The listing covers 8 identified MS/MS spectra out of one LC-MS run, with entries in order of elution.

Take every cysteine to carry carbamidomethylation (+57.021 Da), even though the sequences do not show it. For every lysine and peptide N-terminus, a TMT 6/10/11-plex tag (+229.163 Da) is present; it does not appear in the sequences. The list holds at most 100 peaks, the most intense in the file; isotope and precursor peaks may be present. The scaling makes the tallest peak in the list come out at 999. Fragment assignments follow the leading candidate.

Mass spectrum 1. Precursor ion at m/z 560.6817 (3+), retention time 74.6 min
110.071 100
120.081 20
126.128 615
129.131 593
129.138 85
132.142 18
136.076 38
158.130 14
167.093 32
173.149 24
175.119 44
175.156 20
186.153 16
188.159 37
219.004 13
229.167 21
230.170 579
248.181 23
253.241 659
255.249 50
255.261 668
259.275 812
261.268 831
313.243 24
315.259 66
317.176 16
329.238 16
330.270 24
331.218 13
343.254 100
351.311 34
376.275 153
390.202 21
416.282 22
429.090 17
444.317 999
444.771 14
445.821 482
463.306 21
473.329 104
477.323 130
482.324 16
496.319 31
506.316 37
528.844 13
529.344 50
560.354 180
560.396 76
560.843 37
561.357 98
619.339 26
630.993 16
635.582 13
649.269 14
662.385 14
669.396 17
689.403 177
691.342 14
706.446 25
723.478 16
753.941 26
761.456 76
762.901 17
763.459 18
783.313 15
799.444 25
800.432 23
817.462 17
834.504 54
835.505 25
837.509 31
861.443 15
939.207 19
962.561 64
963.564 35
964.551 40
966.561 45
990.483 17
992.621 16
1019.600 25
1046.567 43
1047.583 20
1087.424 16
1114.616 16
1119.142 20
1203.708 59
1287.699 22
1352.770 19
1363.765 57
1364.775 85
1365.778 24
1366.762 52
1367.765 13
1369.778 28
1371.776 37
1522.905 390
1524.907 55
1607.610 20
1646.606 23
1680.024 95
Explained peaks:
* 126.128 = tag reporter
* 129.131 = tag reporter
* 129.138 = tag reporter
* 136.076 = immonium Y
* 230.170 = tag ion
* 315.259 = a(1)
* 343.254 = b(1)
* 376.275 = y(1)
* 477.323 = y(2)
* 496.319 = b(4)++
* 506.316 = b(2)
* 669.396 = y(7)++
* 689.403 = y(4)
* 799.444 = y(5)-H2O
* 800.432 = y(5)-NH3
* 817.462 = y(5)
* 1203.708 = b(6)
* 1680.024 = prec
Putative peptide: LYKQPDTK (fairly confident)
Theoretical neutral mass: 1679.0226 Da
Error: +0.4 ppm
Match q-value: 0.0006
Source protein: Doublecortin domain-containing protein (MGAL_10B034924, A0A8B6HHC7)
Location: 678-685
Species: Mytilus galloprovincialis

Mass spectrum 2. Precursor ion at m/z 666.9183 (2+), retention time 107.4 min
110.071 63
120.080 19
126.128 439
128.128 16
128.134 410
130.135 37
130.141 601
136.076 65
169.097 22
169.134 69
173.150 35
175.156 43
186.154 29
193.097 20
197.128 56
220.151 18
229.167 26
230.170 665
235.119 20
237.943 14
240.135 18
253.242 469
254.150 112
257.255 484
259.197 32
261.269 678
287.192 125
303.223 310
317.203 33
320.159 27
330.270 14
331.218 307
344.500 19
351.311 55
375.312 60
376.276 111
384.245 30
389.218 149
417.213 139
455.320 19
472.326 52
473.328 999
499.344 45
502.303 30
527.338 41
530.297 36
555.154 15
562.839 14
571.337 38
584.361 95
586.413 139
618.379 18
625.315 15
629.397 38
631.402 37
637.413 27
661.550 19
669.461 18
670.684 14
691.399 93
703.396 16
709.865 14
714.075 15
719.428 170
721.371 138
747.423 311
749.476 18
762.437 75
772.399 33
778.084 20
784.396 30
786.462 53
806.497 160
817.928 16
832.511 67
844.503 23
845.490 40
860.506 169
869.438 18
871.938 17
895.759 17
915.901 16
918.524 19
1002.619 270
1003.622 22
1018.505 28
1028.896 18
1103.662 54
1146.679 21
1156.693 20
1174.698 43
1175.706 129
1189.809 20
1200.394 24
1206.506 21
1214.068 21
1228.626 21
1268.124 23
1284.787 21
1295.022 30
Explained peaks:
* 126.128 = tag reporter
* 128.128 = tag reporter
* 128.134 = tag reporter
* 130.135 = tag reporter
* 130.141 = tag reporter
* 136.076 = immonium Y
* 230.170 = tag ion
* 254.150 = int. PVG
* 303.223 = a(1)
* 320.159 = int. VGY
* 331.218 = b(1)
* 376.276 = y(1)
* 417.213 = int. PVGY
* 455.320 = y(2)-H2O
* 473.328 = y(2)
* 499.344 = a(3)
* 527.338 = b(3)
* 530.297 = int. PVGYI
* 584.361 = b(4)
* 586.413 = y(3)
* 719.428 = a(5)
* 747.423 = b(5)
* 749.476 = y(4)
* 806.497 = y(5)
* 832.511 = a(6)
* 860.506 = b(6)
* 1002.619 = y(7)
* 1003.622 = y(7) isotope
Putative peptide: TPVGYIPK (confident)
Theoretical neutral mass: 1331.8219 Da
Error: +0.1 ppm
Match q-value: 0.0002
Source protein: phosphoenolpyruvate carboxykinase (GTP) (MGAL_10B018446, A0A8B6CG53)
Location: 576-583
Species: Mytilus galloprovincialis

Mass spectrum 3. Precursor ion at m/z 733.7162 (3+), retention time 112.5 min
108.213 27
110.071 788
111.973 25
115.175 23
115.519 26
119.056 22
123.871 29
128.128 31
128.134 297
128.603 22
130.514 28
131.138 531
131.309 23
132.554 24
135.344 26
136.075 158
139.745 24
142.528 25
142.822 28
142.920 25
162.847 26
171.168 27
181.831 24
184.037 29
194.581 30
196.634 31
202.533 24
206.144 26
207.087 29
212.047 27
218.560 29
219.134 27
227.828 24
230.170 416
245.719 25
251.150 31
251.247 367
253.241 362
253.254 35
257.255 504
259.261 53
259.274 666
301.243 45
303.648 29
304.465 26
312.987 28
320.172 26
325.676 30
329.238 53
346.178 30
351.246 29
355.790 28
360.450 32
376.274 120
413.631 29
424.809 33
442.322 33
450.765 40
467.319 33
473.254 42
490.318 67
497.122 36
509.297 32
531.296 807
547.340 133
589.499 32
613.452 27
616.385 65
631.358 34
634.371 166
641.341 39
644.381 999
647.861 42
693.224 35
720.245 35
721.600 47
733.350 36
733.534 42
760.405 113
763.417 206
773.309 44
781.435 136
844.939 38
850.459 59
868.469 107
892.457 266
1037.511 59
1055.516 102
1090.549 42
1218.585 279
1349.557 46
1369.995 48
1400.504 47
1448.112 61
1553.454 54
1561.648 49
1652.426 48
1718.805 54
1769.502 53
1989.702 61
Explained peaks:
* 110.071 = immonium H
* 128.128 = tag reporter
* 128.134 = tag reporter
* 131.138 = tag reporter
* 136.075 = immonium Y
* 230.170 = tag ion
* 251.150 = int. LH
* 301.243 = a(1)
* 329.238 = b(1)
* 376.274 = y(1)
* 490.318 = y(2)
* 531.296 = b(3)
* 547.340 = y(3)
* 616.385 = a(4)
* 634.371 = y(4)
* 644.381 = b(4)
* 763.417 = y(5)
* 781.435 = b(5)
* 850.459 = b(6)-H2O
* 868.469 = b(6)
* 892.457 = y(6)
* 1037.511 = y(7)-H2O
* 1055.516 = y(7)
* 1218.585 = y(8)
Putative peptide: VSDLHSIYYEESGNK (confident)
Theoretical neutral mass: 2198.1261 Da
Error: +0.3 ppm
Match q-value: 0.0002

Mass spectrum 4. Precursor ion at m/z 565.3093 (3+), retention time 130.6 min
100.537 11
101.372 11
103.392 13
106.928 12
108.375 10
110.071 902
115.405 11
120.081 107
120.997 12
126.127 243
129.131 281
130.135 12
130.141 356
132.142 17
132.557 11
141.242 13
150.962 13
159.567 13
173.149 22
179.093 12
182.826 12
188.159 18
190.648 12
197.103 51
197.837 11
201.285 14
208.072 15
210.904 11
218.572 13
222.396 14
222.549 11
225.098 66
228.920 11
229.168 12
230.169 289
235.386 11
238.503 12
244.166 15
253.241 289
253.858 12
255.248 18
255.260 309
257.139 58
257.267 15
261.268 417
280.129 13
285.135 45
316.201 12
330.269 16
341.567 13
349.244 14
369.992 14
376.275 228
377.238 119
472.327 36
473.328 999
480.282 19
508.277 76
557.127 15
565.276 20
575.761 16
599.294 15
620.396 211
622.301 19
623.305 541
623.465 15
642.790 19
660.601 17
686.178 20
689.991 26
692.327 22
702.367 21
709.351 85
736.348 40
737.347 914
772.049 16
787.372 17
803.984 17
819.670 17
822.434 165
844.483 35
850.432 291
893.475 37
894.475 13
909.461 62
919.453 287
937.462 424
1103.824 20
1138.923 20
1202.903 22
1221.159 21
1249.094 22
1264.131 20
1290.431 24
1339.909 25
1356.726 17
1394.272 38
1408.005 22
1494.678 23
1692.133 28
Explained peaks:
* 110.071 = immonium H
* 120.081 = immonium F
* 126.127 = tag reporter
* 129.131 = tag reporter
* 130.135 = tag reporter
* 130.141 = tag reporter
* 197.103 = int. SH-CO
* 225.098 = int. SH
* 230.169 = tag ion
* 257.139 = int. HF-CO
* 285.135 = int. HF
* 349.244 = a(1)
* 376.275 = y(1)
* 377.238 = b(1)
* 473.328 = y(2)
* 480.282 = a(2)
* 508.277 = b(2)
* 620.396 = y(3)
* 623.305 = b(3)
* 709.351 = a(4)
* 737.347 = b(4)
* 822.434 = a(5)
* 844.483 = y(5)
* 850.432 = b(5)
* 919.453 = b(6)-H2O
* 937.462 = b(6)
Putative peptide: FMDNISHFPK (confident)
Theoretical neutral mass: 1692.9063 Da
Error: -0.2 ppm
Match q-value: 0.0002
Source protein: Cilia- and flagella-associated protein 97 (MGAL_10B037556, A0A8B6G465)
Location: 144-153
Species: Mytilus galloprovincialis

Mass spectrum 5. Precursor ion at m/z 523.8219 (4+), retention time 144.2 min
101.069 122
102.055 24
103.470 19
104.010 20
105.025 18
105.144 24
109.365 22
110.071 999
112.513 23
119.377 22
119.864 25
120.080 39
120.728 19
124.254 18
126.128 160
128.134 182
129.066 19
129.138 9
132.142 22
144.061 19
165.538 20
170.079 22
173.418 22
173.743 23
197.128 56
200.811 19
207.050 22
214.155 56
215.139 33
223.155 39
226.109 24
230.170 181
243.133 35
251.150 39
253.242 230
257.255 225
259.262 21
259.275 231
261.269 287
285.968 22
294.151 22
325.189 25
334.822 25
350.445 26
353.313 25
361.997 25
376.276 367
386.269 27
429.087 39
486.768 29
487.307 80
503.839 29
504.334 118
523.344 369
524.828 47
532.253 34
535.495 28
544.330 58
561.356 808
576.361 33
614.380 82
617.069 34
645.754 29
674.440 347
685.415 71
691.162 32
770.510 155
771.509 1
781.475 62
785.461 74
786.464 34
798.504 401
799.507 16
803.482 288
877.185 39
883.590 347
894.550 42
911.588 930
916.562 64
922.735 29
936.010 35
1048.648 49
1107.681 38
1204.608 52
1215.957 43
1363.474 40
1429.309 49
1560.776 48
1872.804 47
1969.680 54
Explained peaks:
* 101.069 = immonium Q
* 102.055 = immonium E
* 110.071 = immonium H
* 126.128 = tag reporter
* 128.134 = tag reporter
* 129.138 = tag reporter
* 215.139 = int. IE-CO
* 223.155 = int. LH-CO
* 230.170 = tag ion
* 243.133 = int. IE
* 251.150 = int. LH
* 376.276 = y(1)
* 386.269 = b(1)
* 487.307 = y(2)-NH3
* 504.334 = y(2)
* 544.330 = y(3)-NH3
* 561.356 = y(3)
* 614.380 = b(3)
* 674.440 = y(4)
* 685.415 = b(4)
* 770.510 = a(5)
* 771.509 = a(5) isotope
* 781.475 = b(5)-NH3
* 798.504 = b(5)
* 799.507 = b(5) isotope
* 803.482 = y(5)
* 883.590 = a(6)
* 911.588 = b(6)
* 916.562 = y(6)
* 1048.648 = b(7)
Putative peptide: RIDALLHQIELGQK (confident)
Theoretical neutral mass: 2091.2570 Da
Error: +0.7 ppm
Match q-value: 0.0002
Source protein: Presequence protease, mitochondrial (MGAL_10B043687, A0A8B6HQP2)
Location: 420-433
Species: Mytilus galloprovincialis

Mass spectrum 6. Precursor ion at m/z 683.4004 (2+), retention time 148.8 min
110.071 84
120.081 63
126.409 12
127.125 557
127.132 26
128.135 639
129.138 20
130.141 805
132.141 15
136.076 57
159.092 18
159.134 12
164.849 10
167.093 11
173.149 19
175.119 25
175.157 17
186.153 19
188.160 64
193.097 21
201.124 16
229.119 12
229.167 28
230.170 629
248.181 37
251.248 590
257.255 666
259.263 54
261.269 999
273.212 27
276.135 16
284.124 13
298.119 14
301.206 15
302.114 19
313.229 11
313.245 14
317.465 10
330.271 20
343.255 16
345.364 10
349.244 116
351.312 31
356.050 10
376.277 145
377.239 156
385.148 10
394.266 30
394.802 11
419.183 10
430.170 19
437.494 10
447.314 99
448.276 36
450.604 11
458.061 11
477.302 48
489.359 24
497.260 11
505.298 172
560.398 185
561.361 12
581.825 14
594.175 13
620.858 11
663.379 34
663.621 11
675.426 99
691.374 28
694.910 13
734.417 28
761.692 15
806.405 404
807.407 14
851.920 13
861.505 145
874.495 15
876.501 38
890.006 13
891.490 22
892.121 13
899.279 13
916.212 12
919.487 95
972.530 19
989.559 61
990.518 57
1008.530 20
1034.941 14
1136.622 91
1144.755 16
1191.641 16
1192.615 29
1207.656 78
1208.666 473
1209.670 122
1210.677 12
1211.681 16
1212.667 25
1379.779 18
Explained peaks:
* 120.081 = immonium F
* 127.125 = tag reporter
* 127.132 = tag reporter
* 128.135 = tag reporter
* 129.138 = tag reporter
* 130.141 = tag reporter
* 159.092 = immonium W
* 230.170 = tag ion
* 349.244 = a(1)
* 376.277 = y(1)
* 377.239 = b(1)
* 430.170 = int. QWD
* 447.314 = y(2)
* 477.302 = a(2)
* 505.298 = b(2)
* 560.398 = y(3)
* 663.379 = a(3)
* 675.426 = y(4)
* 691.374 = b(3)
* 806.405 = b(4)
* 807.407 = b(4) isotope
* 861.505 = y(5)
* 891.490 = a(5)
* 919.487 = b(5)
* 989.559 = y(6)
* 990.518 = b(6)
Putative peptide: FQWDLAK (confident)
Theoretical neutral mass: 1364.7858 Da
Error: +0.3 ppm
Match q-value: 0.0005
Source protein: V-type proton ATPase subunit C (MGAL_10B043663, A0A8B6F4X5)
Location: 129-135
Species: Mytilus galloprovincialis

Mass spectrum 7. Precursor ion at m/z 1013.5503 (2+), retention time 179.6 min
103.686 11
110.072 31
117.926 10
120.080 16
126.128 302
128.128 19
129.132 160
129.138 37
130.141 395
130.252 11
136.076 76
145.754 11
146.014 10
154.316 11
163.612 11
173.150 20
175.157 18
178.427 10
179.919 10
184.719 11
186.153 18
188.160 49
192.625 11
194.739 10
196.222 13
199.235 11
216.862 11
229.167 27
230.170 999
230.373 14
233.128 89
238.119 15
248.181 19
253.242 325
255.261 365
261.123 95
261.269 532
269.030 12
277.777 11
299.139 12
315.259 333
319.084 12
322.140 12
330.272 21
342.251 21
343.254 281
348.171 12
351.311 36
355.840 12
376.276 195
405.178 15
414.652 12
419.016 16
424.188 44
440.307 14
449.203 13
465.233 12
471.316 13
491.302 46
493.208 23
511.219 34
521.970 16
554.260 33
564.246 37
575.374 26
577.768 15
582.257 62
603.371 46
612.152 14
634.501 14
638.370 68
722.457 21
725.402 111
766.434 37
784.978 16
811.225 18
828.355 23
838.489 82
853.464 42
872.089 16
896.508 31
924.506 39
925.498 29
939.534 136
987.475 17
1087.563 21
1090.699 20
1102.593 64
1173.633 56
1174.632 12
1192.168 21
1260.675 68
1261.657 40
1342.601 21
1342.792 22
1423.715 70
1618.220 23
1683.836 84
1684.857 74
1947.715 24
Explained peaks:
* 120.080 = immonium F
* 126.128 = tag reporter
* 128.128 = tag reporter
* 129.132 = tag reporter
* 129.138 = tag reporter
* 130.141 = tag reporter
* 136.076 = immonium Y
* 230.170 = tag ion
* 315.259 = a(1)
* 322.140 = int. YSA
* 343.254 = b(1)
* 376.276 = y(1)
* 424.188 = int. PYY
* 440.307 = b(2)
* 465.233 = int. YTLS
* 491.302 = y(2)
* 511.219 = int. PYYS
* 575.374 = a(3)
* 582.257 = int. PYYSA
* 603.371 = b(3)
* 638.370 = y(3)
* 725.402 = y(4)
* 766.434 = b(4)
* 838.489 = y(5)
* 853.464 = b(5)
* 896.508 = a(6)
* 924.506 = b(6)
* 939.534 = y(6)
* 1087.563 = b(7)
* 1102.593 = y(7)
* 1173.633 = y(8)
* 1174.632 = y(8) isotope
* 1260.675 = y(9)
* 1423.715 = y(10)
* 1683.836 = y(12)
Putative peptide: IPYYSAYTLSFDK (confident)
Theoretical neutral mass: 2025.0865 Da
Error: -0.2 ppm
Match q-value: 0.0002
Source protein: Uncharacterized protein (MGAL_10B079475, A0A8B6GZT6)
Location: 87-99
Species: Mytilus galloprovincialis

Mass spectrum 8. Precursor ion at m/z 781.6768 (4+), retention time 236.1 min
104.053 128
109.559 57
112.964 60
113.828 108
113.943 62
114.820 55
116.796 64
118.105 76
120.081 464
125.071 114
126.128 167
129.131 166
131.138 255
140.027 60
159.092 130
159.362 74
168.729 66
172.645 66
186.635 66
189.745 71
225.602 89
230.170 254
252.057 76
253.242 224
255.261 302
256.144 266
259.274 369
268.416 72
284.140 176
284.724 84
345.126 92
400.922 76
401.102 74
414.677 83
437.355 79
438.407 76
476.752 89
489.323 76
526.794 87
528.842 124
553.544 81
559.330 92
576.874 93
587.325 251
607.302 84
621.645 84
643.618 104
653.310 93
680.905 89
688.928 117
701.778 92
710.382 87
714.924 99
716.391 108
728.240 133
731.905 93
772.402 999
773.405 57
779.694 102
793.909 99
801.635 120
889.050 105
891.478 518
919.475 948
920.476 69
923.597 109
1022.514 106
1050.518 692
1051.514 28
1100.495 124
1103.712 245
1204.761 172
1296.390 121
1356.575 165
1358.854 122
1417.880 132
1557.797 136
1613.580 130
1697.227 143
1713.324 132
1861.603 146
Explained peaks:
* 104.053 = immonium M
* 120.081 = immonium F
* 126.128 = tag reporter
* 129.131 = tag reporter
* 131.138 = tag reporter
* 159.092 = immonium W
* 230.170 = tag ion
* 559.330 = a(3)
* 587.325 = b(3)
* 772.402 = b(5)
* 773.405 = b(5) isotope
* 891.478 = a(6)
* 919.475 = b(6)
* 920.476 = b(6) isotope
* 1022.514 = a(7)
* 1050.518 = b(7)
* 1051.514 = b(7) isotope
* 1103.712 = y(5)
* 1204.761 = y(6)
Putative peptide: DLEQGFMPWLMDQVTEQLKK (fairly confident)
Theoretical neutral mass: 3122.6753 Da
Error: +0.9 ppm
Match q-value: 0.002
Source protein: Radial spoke 3 protein (MGAL_10B012158, A0A8B6HJ18)
Location: 289-308
Species: Mytilus galloprovincialis

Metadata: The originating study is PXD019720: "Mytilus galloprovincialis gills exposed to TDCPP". Sample organism: Mytilus galloprovincialis. Experimental condition: run type: fraction series; material: gills; mixed conditions: control, solvent control (acetone) and TDCPP 10 µg/L at 7 and 28 days; extract: high pH reversed-phase peptide fraction; fraction: fraction 7. Digestion enzyme: trypsin. Spectra were acquired on LTQ Orbitrap Elite.